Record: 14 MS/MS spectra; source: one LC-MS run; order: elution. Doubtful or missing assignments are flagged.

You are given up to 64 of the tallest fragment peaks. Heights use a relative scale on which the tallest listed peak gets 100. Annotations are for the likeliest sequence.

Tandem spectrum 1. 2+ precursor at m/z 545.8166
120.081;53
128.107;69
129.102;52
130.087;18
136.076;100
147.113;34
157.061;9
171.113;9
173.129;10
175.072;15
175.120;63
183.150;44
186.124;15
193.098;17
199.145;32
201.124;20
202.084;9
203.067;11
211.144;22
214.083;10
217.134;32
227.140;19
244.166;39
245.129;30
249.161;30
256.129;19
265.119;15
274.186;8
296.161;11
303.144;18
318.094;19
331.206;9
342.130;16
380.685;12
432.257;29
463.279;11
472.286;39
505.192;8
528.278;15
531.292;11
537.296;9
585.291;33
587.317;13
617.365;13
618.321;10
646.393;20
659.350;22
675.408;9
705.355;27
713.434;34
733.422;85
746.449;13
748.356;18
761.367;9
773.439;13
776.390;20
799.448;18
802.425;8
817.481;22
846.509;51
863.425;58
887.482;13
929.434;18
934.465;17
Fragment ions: y1 (147.113); y6 (646.393); y7 (733.422); y8 (846.509); y9^2 (472.286); b2 (245.129); y1-H2O (129.102); y1-NH3 (130.087); y9-H2O^2 (463.279); a2 (217.134); precursor-NH3^2 (537.296); immonium F (120.081)
Proposed sequence: FPLSGSAK(+57.02)VK
Assignment confidence: 70%

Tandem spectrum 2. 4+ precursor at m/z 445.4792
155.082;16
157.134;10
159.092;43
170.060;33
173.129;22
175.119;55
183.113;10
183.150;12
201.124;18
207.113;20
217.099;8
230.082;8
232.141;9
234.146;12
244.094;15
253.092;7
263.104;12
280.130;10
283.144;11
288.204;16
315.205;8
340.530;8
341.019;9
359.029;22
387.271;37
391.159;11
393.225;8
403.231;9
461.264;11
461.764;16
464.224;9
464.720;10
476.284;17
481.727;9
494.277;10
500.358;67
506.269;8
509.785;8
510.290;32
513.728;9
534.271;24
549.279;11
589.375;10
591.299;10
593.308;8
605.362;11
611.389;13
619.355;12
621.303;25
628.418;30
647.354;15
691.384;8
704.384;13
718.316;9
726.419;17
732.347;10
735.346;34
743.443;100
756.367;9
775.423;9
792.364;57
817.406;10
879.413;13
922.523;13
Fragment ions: y1 (175.119); y3 (393.225); y4 (494.277); y7 (817.406); b4 (534.271); b5 (647.354); y8-H2O^2 (464.224); y8-NH3^2 (464.720); immonium W (159.092)
Proposed sequence: TREFLWQEGHTAFR at M+1
Assignment confidence: 65%

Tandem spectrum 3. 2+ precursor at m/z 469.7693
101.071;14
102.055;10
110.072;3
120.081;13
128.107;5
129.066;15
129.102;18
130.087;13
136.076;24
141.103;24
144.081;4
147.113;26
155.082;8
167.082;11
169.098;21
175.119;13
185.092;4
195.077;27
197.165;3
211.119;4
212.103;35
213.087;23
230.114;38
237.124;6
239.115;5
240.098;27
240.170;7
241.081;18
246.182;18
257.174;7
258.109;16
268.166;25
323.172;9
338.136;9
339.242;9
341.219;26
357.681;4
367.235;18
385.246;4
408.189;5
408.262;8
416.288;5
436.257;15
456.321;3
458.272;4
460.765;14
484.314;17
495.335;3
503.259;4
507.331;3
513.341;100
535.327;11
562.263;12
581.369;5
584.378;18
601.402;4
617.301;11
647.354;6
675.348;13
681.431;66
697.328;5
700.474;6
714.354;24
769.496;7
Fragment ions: y1 (147.113); y2 (246.182); y4 (416.288); y5 (513.341); y5^2 (257.174); y6 (584.378); y7 (681.431); y7^2 (341.219); b2 (258.109); y1-H2O (129.102); y1-NH3 (130.087); b2-H2O (240.098); b2-NH3 (241.081); b3-NH3 (338.136); b4-H2O (408.189); b6-H2O (562.263); b7-H2O (675.348); a1 (101.071); a2 (230.114); precursor-H2O^2 (460.765); int. PA-CO (141.103); int. PG (155.082); int. PA (169.098); int. PGI (268.166); int. PAPG (323.172); int. PGIV (367.235); int. PAPGI (436.257); int. PAPGIV (535.327); immonium E (102.055)
Proposed sequence: QEPAPGIVK
Assignment confidence: 99%

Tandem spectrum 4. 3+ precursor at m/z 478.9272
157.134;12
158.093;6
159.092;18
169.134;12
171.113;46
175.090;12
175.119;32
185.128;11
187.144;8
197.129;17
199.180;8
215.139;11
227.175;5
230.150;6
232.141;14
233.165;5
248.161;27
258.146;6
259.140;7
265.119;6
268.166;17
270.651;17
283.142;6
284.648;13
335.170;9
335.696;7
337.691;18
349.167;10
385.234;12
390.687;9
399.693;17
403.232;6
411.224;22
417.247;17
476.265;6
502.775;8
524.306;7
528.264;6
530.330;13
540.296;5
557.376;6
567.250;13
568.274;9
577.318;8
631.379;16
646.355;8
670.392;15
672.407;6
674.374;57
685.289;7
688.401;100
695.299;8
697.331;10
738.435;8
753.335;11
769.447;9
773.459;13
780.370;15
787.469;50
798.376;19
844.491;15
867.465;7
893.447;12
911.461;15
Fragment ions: y2 (248.161); y3 (411.224); y4 (524.306); y6 (738.435); y8^2 (502.775); b2 (197.129); b3 (268.166); b5^2 (284.648); b6 (697.331); b6^2 (349.167); b7 (798.376); b7^2 (399.693); b8 (911.461); y2-H2O (230.150); b7-H2O (780.370); b7-H2O^2 (390.687); b8-H2O (893.447); a2 (169.134)
Proposed sequence: (+26.02)-LGAYHETLIYTK
Assignment confidence: 75%

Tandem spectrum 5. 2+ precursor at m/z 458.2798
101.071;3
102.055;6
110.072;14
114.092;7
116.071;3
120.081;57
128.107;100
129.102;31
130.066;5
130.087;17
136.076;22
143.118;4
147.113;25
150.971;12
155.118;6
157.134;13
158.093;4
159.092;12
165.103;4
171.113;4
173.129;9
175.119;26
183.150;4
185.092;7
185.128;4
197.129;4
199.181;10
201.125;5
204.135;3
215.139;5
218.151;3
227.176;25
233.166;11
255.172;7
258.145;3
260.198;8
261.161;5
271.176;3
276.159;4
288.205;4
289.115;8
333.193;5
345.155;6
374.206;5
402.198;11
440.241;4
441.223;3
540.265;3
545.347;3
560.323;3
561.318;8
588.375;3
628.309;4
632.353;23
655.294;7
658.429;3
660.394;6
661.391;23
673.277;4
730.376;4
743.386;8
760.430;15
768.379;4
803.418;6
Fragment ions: nothing assigned
Proposed sequence: unassigned

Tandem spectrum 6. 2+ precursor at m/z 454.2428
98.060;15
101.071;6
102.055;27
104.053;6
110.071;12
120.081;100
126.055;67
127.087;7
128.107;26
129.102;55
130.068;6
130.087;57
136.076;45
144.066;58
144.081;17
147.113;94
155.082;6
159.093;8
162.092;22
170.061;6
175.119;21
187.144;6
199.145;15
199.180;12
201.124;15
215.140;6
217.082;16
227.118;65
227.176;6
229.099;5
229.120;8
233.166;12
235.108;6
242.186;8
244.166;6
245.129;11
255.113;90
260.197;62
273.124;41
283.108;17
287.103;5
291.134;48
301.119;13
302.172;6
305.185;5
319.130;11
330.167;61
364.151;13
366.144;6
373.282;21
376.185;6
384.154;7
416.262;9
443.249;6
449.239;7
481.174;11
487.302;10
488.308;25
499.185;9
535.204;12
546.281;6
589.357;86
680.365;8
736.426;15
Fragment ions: y1 (147.113); y2 (260.197); y3 (373.282); y4 (488.308); y5 (589.357); y6 (736.426); b2 (319.130); b4 (535.204); y1-H2O (129.102); y1-NH3 (130.087); y2-H2O (242.186); b2-H2O (301.119); a1 (144.066); a2 (291.134); int. II-CO (199.180); int. DI-CO (201.124); int. TD (217.082); int. II (227.176); int. DI (229.120); int. TDI (330.167); int. FTD (364.151); int. TDII (443.249); immonium E (102.055); immonium F (120.081)
Proposed sequence: (+42.01)-EFTDIIK
Assignment confidence: 85%

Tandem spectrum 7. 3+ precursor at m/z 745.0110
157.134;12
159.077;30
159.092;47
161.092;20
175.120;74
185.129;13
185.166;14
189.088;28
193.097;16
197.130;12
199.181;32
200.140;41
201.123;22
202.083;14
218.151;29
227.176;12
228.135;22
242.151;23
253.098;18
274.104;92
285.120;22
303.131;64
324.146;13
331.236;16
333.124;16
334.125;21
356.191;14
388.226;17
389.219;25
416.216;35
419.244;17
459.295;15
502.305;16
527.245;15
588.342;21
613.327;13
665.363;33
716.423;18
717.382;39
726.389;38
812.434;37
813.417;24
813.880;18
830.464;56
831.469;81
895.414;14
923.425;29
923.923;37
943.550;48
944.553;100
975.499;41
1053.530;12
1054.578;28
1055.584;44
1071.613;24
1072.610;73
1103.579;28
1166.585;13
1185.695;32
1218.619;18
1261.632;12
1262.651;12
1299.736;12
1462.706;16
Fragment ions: y1 (175.120); y3 (389.219); y4 (502.305); y5 (665.363); y6 (812.434); y7 (975.499); y9 (1218.619); y11 (1462.706); y14^2 (923.425); b2 (159.077); b3 (274.104); y14^2 13C (923.923)
Proposed sequence: TGDLGYYDEDKYFYIVDR at M+1
Assignment confidence: 99%

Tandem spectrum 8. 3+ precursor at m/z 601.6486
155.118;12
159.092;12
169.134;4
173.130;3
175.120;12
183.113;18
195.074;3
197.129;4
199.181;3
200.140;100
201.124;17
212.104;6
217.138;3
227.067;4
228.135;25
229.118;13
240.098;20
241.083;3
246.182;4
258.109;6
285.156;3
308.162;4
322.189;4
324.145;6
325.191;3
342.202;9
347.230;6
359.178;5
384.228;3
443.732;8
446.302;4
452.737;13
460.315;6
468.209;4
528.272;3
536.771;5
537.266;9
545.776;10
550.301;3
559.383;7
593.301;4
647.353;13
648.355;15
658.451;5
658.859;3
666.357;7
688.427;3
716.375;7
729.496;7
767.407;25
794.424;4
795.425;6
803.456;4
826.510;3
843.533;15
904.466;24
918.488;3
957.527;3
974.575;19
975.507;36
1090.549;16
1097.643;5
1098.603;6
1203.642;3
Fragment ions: y1 (175.120); y5 (666.357); y6 (767.407); y7 (904.466); y7^2 (452.737); y8 (1090.549); y8^2 (545.776); y10^2 (658.859); y11^2 (716.375); b2 (258.109); y7-H2O^2 (443.732); y8-H2O^2 (536.771); y8-NH3^2 (537.266); b2-H2O (240.098); b2-NH3 (241.083); b4-H2O (468.209); int. IDL (342.202); immonium W (159.092)
Proposed sequence: EQIDLIWHTTNLYR at M+1
Assignment confidence: 99%

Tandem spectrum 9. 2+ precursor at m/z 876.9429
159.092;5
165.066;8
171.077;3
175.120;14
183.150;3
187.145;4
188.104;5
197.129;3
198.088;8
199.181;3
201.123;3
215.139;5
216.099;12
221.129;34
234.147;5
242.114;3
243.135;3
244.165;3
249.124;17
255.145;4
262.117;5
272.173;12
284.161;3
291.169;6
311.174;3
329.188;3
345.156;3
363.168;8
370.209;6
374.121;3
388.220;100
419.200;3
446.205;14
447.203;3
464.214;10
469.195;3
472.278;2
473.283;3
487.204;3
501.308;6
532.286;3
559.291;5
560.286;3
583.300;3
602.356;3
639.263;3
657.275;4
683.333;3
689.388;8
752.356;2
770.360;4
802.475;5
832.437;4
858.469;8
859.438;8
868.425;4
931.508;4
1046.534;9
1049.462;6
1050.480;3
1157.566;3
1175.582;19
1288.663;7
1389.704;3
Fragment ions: y2 (234.147); y3 (291.169); y4 (388.220); y5 (501.308); y6 (602.356); y7 (689.388); y8 (802.475); y9 (931.508); y10 (1046.534); y11 (1175.582); y12 (1288.663); y13 (1389.704); b2 (249.124); b3 (363.168); b4 (464.214); y4-H2O (370.209); y11-H2O (1157.566); b3-H2O (345.156); b4-H2O (446.205); b5-H2O (559.291); a2 (221.129); int. TI-CO (187.145); int. NT-CO (188.104); int. TI-H2O (197.129); int. NT-H2O (198.088); int. LS (201.123); int. TI (215.139); int. NT (216.099); int. PGS (242.114); int. IE (243.135); int. FN (262.117); int. EDE (374.121); int. IEDE (487.204)
Proposed sequence: TFNTIEDELSTIPGSK at M+1
Assignment confidence: 99%

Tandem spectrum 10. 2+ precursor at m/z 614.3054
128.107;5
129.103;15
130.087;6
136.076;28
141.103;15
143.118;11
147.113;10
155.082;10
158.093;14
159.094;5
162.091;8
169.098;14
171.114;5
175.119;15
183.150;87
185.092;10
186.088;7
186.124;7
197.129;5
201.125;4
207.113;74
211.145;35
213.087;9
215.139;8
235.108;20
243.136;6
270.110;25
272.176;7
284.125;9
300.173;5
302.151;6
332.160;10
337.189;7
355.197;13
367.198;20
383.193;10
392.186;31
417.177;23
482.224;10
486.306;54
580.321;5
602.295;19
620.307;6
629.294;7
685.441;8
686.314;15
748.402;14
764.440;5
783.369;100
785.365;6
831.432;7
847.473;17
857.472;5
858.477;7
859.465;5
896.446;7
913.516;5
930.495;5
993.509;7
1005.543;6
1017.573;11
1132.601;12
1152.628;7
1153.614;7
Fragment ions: y2 (367.198); y3 (482.224); y4 (629.294); y5 (686.314); y6 (783.369); y6^2 (392.186); y7 (896.446); y8 (993.509); b2 (235.108); b3 (332.160); a2 (207.113); int. PGF (302.151); int. PGFD (417.177); int. PGFDK(+57.02) (602.295); immonium Y (136.076)
Proposed sequence: SFPLPGFDK(+57.02)Y
Assignment confidence: 75%

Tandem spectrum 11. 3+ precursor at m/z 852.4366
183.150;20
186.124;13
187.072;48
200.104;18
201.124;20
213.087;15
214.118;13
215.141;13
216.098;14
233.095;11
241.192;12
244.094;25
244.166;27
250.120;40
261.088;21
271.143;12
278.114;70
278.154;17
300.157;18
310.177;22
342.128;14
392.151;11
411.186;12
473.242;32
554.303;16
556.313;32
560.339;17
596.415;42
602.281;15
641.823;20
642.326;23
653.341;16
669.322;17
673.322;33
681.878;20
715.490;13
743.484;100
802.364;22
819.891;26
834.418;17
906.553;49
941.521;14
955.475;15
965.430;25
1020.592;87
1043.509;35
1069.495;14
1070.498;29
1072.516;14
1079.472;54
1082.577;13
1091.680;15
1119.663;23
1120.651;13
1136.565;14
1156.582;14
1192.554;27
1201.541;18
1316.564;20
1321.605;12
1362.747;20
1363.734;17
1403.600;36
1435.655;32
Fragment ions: y2 (244.166); y5 (556.313); y11 (1136.565); y13 (1362.747); y13^2 (681.878); b2 (278.114); b3 (392.151); b5 (602.281); b10 (1192.554); b2-NH3 (261.088); b14-NH3^2 (834.418); a2 (250.120)
Proposed sequence: NYNPILNTDFLLHESGGIPNTPK at M+1
Assignment confidence: 40%
Could also be: NYNPILN(+0.98)TDFLLHESGGIPNTPK, 10%
The 1 Da shift has two readings: isotope or deamidation.

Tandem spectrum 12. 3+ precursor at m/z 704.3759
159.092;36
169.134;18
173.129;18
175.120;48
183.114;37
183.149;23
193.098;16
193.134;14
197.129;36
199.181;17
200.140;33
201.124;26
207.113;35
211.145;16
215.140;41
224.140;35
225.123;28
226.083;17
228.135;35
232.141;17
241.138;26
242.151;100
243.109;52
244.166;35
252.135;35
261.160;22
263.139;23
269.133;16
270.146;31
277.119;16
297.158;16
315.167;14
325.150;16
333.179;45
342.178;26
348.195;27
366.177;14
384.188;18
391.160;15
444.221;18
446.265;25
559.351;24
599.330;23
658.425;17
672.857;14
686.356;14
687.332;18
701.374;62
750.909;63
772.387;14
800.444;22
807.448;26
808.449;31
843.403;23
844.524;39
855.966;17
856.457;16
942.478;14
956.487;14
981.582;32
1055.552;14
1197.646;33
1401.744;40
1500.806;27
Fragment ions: y3 (333.179); y4 (446.265); y5 (559.351); y6 (658.425); y8 (844.524); y9 (981.582); y11 (1197.646); y11^2 (599.330); y12^2 (672.857); y13 (1401.744); y13^2 (701.374); y14 (1500.806); y14^2 (750.909); y15^2 (800.444); b2 (270.146); b3 (384.188); y3-H2O (315.167); y16-NH3^2 (855.966); b2-H2O (252.135); b3-H2O (366.177); a2 (242.151); int. LN-CO (200.140); int. LN (228.135); int. NQ (243.109); int. NQV (342.178)
Proposed sequence: (+42.01)-NLNQVVGFSEHSVVLLGEK
Assignment confidence: 40%

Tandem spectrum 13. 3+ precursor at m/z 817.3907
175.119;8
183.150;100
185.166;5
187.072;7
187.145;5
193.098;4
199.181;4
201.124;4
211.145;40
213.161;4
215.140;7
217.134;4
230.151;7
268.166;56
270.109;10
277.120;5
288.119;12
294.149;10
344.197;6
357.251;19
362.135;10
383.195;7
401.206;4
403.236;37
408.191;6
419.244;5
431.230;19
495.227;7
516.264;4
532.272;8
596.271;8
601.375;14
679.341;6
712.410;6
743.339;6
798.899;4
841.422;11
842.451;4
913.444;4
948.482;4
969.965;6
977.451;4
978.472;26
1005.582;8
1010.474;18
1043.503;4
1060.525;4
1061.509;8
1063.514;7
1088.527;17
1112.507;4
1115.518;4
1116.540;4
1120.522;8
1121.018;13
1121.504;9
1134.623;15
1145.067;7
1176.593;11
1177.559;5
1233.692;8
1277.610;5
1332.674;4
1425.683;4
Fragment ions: y2 (294.149); y3 (408.191); y4 (495.227); y5 (596.271); y6 (743.339); y8 (977.451); y17^2 (1010.474); y19^2 (1120.522); b2 (211.145); b3 (268.166); b4 (431.230); b17^2 (978.472); y2-CH4SO (230.151); y2-NH3 (277.120); y3-CH4SO (344.197); y5-CH4SO (532.272); y6-CH4SO (679.341); y8-CH4SO (913.444); y10-CH4SO (1115.518); b17-NH3^2 (969.965); a2 (183.150); a4 (403.236); y19^2 13C (1121.018)
Proposed sequence: PLGYPFDRPIDMASFFTSNM(+15.99)K
Assignment confidence: 90%

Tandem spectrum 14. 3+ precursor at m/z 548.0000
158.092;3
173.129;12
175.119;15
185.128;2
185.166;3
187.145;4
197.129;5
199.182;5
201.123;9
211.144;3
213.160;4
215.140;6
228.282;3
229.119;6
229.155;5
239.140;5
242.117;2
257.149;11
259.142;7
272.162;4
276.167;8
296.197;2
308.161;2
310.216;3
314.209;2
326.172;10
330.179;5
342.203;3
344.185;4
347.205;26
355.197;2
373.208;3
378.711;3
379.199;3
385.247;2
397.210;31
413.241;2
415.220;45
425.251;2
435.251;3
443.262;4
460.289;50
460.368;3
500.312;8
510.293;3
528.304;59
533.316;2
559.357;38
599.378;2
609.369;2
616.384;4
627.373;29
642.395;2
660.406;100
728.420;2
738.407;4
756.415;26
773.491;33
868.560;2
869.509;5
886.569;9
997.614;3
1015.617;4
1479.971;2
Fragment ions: y1 (175.119); y2 (276.167); y3 (347.205); y4 (460.289); y5 (559.357); y6 (660.406); y7 (773.491); y8 (886.569); y9 (1015.617); b2 (257.149); b3 (344.185); b4 (415.220); b5 (528.304); b6 (627.373); b7 (756.415); y1-NH3 (158.092); y2-NH3 (259.142); y3-NH3 (330.179); y4-NH3 (443.262); y6-H2O (642.395); y8-H2O (868.560); y9-H2O (997.614); b2-H2O (239.140); b3-H2O (326.172); b4-H2O (397.210); b5-H2O (510.293); b7-H2O (738.407); a2 (229.155); a5 (500.312); a6 (599.378); a7 (728.420); int. TV-CO (173.129); int. AI (185.128); int. IV-CO (185.166); int. IT-CO (187.145); int. IT-H2O (197.129); int. TV (201.123); int. IV (213.160); int. IT (215.140); int. VE (229.119); int. SAI (272.162); int. ITV-H2O (296.197); int. ITV (314.209); int. IVE (342.203); int. TSAI (373.208); int. TVLA (385.247); int. AIVE (413.241)
Proposed sequence: (+42.01)-LTSAIVELITVLATR
Assignment confidence: 90%

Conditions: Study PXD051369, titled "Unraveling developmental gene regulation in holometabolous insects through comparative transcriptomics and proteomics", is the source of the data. Biological source: Bombyx mori. The sample: material: whole animal; time: pupa, day 3 post-pupation; stage: pupa. The enzyme used for digestion was trypsin. MS/MS on Orbitrap Exploris 480, fragmentation by HCD.